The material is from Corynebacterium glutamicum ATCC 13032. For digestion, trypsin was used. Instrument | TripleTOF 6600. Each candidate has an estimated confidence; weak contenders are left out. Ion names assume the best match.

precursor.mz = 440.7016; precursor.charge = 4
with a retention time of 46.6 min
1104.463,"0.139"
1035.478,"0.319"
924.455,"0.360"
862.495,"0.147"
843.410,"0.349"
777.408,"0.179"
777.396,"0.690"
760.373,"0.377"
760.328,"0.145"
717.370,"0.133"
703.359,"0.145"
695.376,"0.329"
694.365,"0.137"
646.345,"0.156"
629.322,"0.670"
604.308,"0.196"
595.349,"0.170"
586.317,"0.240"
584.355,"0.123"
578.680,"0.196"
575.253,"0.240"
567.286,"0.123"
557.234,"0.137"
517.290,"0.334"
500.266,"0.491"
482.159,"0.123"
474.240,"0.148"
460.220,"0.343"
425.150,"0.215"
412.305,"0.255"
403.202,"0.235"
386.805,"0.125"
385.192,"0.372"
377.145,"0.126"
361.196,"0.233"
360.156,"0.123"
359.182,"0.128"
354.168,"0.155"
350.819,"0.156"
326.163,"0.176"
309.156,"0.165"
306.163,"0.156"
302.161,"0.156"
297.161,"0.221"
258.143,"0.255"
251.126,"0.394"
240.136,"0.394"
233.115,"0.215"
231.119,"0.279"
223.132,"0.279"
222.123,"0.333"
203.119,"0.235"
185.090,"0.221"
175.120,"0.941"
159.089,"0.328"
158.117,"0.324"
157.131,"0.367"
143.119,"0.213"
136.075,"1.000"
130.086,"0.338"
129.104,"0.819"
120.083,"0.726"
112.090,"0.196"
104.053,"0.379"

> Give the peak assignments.
175.12: y1, 517.29: y3, 646.35: y4, 777.40: y5, 924.46: y6, 258.14: b2, 500.27: y3-NH3, 629.32: y4-NH3, 1035.48: y7-NH3, 240.14: b2-H2O, 403.20: b3-H2O, 460.22: b4-H2O, 575.25: b5-H2O, 104.05: imm(M), 120.08: imm(F), 136.08: imm(Y), 159.09: imm(W)

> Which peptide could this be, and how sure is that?
  EKYGDDQFMEWRR, 99%

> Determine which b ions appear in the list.
b2.

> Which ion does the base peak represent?
The m/z 136.075 peak is imm(Y), meaning the immonium ion of tyrosine.

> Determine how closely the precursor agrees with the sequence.
A theoretical m/z of 440.7019 puts the error at -0.6 ppm.

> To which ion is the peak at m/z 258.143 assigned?
The peak at m/z 258.143 belongs to b2, i.e. the first 2 residues (EK), charge 1+.